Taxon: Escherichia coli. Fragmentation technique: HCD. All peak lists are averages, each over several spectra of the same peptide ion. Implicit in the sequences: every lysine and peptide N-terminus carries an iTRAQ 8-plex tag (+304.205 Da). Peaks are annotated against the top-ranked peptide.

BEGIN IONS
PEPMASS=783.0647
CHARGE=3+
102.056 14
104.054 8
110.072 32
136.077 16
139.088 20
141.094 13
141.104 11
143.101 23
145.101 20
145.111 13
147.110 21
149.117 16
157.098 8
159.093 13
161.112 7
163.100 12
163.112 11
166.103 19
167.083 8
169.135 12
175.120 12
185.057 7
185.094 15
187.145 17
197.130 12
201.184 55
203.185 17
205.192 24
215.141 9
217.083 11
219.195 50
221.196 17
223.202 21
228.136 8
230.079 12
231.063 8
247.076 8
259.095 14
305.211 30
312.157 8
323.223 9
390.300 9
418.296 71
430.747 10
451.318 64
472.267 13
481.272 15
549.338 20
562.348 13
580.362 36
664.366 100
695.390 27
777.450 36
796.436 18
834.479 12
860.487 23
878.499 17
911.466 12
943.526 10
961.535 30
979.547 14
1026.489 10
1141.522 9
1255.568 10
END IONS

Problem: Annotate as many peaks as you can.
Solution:
mz,ion
102.056,imm. E
104.054,imm. M
187.145,int. LT-CO
197.130,int. LT-H2O
215.141,int. LT
217.083,int. DT
228.136,int. LN
230.079,int. ND
231.063,int. DD
247.076,int. MD
305.211,intact tag
390.300,a1
418.296,b1
451.318,y1
549.338,b2
562.348,y2-H2O
580.362,y2
664.366,b3
695.390,y3
777.450,b4
796.436,y4
860.487,b5-H2O
878.499,b5
911.466,y5
961.535,b6-H2O
979.547,b6
1026.489,y6
1141.522,y7
1255.568,y8

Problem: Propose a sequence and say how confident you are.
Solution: LMDLTTLNDDDTDEK (99%)

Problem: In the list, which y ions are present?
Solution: y1, y2, y3, y4, y5, y6, y7 and y8.